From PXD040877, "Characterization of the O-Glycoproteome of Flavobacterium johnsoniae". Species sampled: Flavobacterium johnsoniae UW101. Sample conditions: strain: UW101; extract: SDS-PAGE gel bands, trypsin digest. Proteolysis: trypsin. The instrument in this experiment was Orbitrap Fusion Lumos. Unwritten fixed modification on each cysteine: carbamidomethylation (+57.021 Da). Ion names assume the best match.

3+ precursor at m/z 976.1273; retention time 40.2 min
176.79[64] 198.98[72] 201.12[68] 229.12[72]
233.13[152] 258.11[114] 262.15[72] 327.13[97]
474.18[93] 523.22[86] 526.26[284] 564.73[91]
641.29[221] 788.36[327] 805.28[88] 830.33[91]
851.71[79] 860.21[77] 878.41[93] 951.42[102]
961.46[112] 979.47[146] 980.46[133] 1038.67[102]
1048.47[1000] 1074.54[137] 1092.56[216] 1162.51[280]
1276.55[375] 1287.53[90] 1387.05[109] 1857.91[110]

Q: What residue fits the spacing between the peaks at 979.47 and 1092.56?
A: Spacing 113.09 -> leucine or isoleucine (L/I), residue mass 113.08.

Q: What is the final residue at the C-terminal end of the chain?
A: Residue: arginine (R).

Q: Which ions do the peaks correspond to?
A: 262.15 (y(2) +SR), 526.26 (y(4) +YT), 641.29 (y(5) +D), 788.36 (y(6) +F), 951.42 (y(7) +Y), 1048.47 (y(8) +P), 1162.51 (y(9) +N), 1276.55 (y(10) +N), 229.12 (b(2) +ID), 979.47 (b(8)), 1092.56 (b(9) +I), 961.46 (b(8)-H2O), 1074.54 (b(9)-H2O), 201.12 (a(2)), 258.11 (int(QE)), 474.18 (int(DTQE)), 523.22 (int(PYFD))

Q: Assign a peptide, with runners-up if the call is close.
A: IDTQEKYTIQESTINNPYFDYTSR
ID confidence: 99%